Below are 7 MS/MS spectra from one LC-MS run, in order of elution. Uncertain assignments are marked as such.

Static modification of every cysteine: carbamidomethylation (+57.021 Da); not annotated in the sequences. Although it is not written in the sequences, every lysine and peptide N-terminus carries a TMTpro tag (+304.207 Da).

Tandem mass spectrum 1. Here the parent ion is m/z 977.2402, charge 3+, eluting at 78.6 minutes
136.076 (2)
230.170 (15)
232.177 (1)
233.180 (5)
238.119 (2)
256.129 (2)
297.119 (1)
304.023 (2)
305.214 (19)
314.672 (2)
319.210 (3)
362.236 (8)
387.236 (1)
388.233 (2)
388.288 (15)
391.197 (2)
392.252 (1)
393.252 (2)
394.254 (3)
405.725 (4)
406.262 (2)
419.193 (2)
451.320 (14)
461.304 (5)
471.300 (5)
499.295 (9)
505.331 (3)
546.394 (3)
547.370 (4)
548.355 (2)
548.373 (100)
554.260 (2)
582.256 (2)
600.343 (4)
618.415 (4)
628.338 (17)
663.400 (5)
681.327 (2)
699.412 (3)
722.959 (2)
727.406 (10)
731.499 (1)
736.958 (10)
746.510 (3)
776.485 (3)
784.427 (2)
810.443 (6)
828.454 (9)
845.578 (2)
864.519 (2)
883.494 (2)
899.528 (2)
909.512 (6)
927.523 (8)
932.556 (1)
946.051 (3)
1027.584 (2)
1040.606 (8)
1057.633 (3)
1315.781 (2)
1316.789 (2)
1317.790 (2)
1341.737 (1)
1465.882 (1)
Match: GHEVTVLKPSAYYVLDPK picked at isotope +1 (0.99)
Calculated monoisotopic mass: 2927.6942 Da
Bond coverage: 15 of 17
Peak annotations:
mz,ion
136.076,imm. Y
238.119,int(PSA-H2O)
256.129,int(PSA)
305.214,tag ion
314.672,b3++
362.236,b1
405.725,b5-H2O++
419.193,int(PSAY)
451.320,y1
471.300,a2
499.295,b2
546.394,int(LK)
548.373,y2
582.256,int(PSAYY)
600.343,a3
628.338,b3
663.400,y3
681.327,int(PSAYYV)
699.412,a4
727.406,b4
736.958,b8++
746.510,int(TVLK)
776.485,y4
810.443,b5-H2O
828.454,b5
864.519,b11++
899.528,a6
909.512,b6-H2O
927.523,b6
946.051,b12++
1027.584,b13++
1040.606,b7
1341.737,y9-H2O

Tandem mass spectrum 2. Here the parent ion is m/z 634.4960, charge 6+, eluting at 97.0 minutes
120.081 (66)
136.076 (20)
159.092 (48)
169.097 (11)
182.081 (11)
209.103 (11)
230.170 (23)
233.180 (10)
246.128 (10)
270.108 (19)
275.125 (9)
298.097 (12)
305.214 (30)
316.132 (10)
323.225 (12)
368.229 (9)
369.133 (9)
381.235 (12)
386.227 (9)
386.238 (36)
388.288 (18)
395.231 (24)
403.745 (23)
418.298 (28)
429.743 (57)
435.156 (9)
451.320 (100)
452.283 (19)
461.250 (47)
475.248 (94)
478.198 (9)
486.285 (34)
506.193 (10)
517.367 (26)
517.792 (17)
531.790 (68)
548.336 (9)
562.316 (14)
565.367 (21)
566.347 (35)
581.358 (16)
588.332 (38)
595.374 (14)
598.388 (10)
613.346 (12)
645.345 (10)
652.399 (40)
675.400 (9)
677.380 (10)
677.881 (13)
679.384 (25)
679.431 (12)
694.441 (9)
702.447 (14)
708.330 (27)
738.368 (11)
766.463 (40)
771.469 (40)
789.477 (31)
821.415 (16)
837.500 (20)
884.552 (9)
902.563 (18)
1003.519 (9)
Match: FLSHCLLVTLACHHPGDFTPAM[+15.9949]HASLDK picked at isotope +2 (0.90)
Calculated monoisotopic mass: 3798.9294 Da
Bond coverage: 13 of 27
Peak annotations:
mz,ion
120.081,imm. F
169.097,int(PA)
209.103,int(HA)
270.108,int(PGD)
275.125,int(HH)
298.097,int(HC)
305.214,tag ion
316.132,int(PAM[+15.9949])
369.133,int(ACH)
386.227,b4-H2O++
395.231,b4++
435.156,int(CHH)
451.320,y1
452.283,b1
475.248,b5++
506.193,int(ACHH)
531.790,b6++
548.336,y2-H2O
565.367,b2
566.347,y2
588.332,b7++
613.346,y9-CH4SO++
645.345,y9++
652.399,b3
679.384,b9-H2O++
679.431,y3
766.463,y4
837.500,y5

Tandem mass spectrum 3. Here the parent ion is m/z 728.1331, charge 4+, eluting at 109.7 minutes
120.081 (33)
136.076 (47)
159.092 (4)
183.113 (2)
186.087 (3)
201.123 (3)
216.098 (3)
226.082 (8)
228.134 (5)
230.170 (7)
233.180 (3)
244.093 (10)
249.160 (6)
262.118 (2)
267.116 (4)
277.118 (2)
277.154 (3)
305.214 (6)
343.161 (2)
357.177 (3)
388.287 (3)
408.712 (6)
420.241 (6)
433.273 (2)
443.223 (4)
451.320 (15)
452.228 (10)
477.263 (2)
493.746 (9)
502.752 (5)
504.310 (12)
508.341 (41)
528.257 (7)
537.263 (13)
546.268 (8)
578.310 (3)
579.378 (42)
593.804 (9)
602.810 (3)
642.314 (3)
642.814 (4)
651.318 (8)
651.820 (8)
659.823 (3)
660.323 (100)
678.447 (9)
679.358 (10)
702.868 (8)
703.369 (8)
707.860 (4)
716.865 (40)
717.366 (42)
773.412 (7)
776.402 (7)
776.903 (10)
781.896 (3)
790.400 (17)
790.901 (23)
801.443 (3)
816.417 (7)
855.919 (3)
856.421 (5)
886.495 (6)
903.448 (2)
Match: DGTTHSTSLDLFMYLNEVAGK picked at isotope +2 (0.98)
Calculated monoisotopic mass: 2906.4981 Da
Bond coverage: 17 of 20
Peak annotations:
mz,ion
120.081,imm. F
136.076,imm. Y
183.113,int(SL-H2O)
201.123,int(SL)
216.098,int(NE-CO)
226.082,int(NE-H2O)
228.134,int(LN)
244.093,int(NE)
249.160,int(YL-CO)
277.154,int(YL)
305.214,tag ion
343.161,int(NEV)
357.177,int(LNE)
408.712,b5++
420.241,b1
443.223,b6-H2O++
451.320,y1
452.228,b6++
477.263,b2
493.746,b7-H2O++
502.752,b7++
508.341,y2
537.263,b8-H2O++
546.268,b8++
578.310,b3
579.378,y3
593.804,b9-H2O++
602.810,b9++
651.318,b10-H2O++
651.820,b10-H2O++ isotope
660.323,b10++
678.447,y4
679.358,b4
707.860,b11-H2O++
716.865,b11++
717.366,b11++ isotope
790.400,b12++
790.901,b12++ isotope
816.417,b5
855.919,b13++
856.421,b13++ isotope
903.448,b6

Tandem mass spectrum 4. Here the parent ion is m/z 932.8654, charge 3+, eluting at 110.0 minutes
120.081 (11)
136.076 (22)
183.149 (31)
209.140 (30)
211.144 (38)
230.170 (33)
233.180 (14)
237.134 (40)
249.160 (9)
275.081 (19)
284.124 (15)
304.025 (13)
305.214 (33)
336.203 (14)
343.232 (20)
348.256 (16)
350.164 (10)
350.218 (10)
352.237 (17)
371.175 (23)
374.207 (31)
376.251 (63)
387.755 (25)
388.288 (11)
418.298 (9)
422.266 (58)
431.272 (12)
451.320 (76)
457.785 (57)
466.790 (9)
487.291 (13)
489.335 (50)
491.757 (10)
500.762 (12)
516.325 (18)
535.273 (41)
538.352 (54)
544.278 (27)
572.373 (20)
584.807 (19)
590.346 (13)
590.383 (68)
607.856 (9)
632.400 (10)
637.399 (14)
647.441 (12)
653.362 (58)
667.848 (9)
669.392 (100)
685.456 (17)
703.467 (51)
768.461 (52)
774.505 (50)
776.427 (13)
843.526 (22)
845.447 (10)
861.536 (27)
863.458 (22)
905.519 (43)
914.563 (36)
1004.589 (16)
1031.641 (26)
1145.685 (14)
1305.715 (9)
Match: AITIASAVNCPLYIVHVMSK picked at isotope +1 (0.99)
Calculated monoisotopic mass: 2794.5735 Da
Bond coverage: 15 of 19
Peak annotations:
mz,ion
136.076,imm. Y
183.149,int(PL-CO)
209.140,int(VH-CO)
211.144,int(PL)
237.134,int(VH)
275.081,int(NC)
305.214,tag ion
336.203,int(VHV)
348.256,a1
350.218,int(IVH)
371.175,int(CPL)
374.207,int(PLY)
376.251,b1
451.320,y1
487.291,int(PLYI)
489.335,b2
538.352,y2
572.373,b3-H2O
590.383,b3
669.392,y3
685.456,b4-H2O
703.467,b4
768.461,y4
774.505,b5
843.526,b6-H2O
861.536,b6
905.519,y5
914.563,b7-H2O
1004.589,y6
1031.641,b8
1145.685,b9
1305.715,b10

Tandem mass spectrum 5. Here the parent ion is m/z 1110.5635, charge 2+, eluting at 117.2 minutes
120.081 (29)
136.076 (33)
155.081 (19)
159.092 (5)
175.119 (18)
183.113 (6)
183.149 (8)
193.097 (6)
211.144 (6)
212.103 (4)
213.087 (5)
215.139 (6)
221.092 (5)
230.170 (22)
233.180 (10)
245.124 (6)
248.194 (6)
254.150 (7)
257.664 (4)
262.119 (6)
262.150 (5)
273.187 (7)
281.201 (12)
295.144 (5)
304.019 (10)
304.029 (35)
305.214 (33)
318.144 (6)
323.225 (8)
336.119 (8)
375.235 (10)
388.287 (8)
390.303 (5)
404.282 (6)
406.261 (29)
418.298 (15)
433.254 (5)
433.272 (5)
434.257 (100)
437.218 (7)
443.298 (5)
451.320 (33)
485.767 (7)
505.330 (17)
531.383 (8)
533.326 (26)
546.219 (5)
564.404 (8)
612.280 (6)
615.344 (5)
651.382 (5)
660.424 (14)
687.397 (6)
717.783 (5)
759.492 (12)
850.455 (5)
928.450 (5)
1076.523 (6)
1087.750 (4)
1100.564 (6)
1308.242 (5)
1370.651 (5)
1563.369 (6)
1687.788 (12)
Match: EVPGYFFFFGGYELSR picked at isotope +1 (0.99)
Calculated monoisotopic mass: 2218.1060 Da
Bond coverage: 8 of 15
Peak annotations:
mz,ion
120.081,imm. F
136.076,imm. Y
175.119,y1
245.124,y2-NH3
254.150,int(VPG)
262.119,int(FGG)
262.150,y2
305.214,tag ion
318.144,int(PGY)
375.235,y3
406.261,a1
434.257,b1
505.330,a2
533.326,b2
612.280,int(PGYFF)
687.397,b4
850.455,b5
928.450,y8

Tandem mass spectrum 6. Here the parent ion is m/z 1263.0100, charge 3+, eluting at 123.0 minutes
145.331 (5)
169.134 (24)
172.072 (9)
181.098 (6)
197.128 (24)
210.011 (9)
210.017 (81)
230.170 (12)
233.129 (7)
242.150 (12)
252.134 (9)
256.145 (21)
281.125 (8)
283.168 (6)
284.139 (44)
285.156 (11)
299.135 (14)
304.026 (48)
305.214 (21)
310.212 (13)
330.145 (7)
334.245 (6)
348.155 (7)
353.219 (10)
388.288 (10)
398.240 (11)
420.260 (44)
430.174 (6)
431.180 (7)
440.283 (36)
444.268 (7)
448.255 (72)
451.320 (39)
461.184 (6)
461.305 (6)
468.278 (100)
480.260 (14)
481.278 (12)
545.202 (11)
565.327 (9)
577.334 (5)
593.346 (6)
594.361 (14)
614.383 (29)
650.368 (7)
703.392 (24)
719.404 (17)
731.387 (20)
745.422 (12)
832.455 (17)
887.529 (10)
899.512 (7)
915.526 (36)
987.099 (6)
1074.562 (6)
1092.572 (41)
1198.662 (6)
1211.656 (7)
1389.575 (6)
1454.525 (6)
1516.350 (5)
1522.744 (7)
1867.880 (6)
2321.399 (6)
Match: YPPGPVPWPVLGNLLQVDPSNM[+15.9949]PYSMYK picked at isotope +3 (0.80) / anything else (0.20)
Peak annotations:
mz,ion
252.134,int(PPG)
281.125,int(PSN-H2O)
285.156,int(LGN)
299.135,int(PSN)
305.214,tag ion
310.212,int(PVL)
330.145,int(PYS-H2O)
348.155,int(PYS)
398.240,int(LGNL)
440.283,a1
448.255,int(PPGPV)
451.320,y1
468.278,b1
480.260,int(PVPW)
481.278,int(PVLGN)
545.202,int(YSMY)
565.327,b2
593.346,int(PWPVL)
594.361,int(PVLGNL)
614.383,y2
650.368,int(PWPVLG)
719.404,b4
745.422,y3
832.455,y4
887.529,a6
915.526,b6
1074.562,y6-H2O
1092.572,y6
1198.662,b8

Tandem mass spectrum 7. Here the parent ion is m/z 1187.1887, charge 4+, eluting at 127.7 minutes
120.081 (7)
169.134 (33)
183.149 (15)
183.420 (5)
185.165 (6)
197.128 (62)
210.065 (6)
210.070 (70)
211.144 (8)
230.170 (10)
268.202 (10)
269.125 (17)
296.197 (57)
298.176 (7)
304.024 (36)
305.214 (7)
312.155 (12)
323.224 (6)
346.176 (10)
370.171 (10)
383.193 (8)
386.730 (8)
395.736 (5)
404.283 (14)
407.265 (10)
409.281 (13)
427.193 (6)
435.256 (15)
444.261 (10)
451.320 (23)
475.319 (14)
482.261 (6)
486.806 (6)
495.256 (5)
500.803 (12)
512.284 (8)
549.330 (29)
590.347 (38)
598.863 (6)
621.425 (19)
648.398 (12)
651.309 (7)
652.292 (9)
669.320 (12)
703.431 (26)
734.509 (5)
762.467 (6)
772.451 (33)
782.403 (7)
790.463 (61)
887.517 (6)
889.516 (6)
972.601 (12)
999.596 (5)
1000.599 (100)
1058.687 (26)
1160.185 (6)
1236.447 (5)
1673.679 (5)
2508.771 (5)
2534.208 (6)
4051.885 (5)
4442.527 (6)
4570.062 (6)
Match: VADLSPIPVVLYSVPGNTGLELPVDAVVTLSQHPNIIGLK picked at isotope +2 (0.90)
Calculated monoisotopic mass: 4742.7123 Da
Bond coverage: 12 of 39
Peak annotations:
mz,ion
269.125,int(PGN)
296.197,int(PVV)
298.176,int(LSP)
305.214,tag ion
312.155,int(PVD)
370.171,int(PGNT)
383.193,int(PVDA)
404.283,b1
407.265,int(PIPV)
409.281,int(IPVV)
427.193,int(PGNTG)
451.320,y1
475.319,b2
482.261,int(PVDAV)
590.347,b3
621.425,y3
703.431,b4
734.509,y4
762.467,y11++
772.451,b5-H2O
790.463,b5
887.517,b6
972.601,a7
1000.599,b7
1058.687,y7

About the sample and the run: Derived from Rattus norvegicus. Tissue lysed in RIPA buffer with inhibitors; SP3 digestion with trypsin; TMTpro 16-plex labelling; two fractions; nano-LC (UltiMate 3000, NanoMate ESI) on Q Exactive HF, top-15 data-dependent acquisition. Sample details: strain: Wistar (RjHan:WI), male; material: liver; fraction: 1. Protein cleavage by trypsin. Measured on Q Exactive HF (HCD).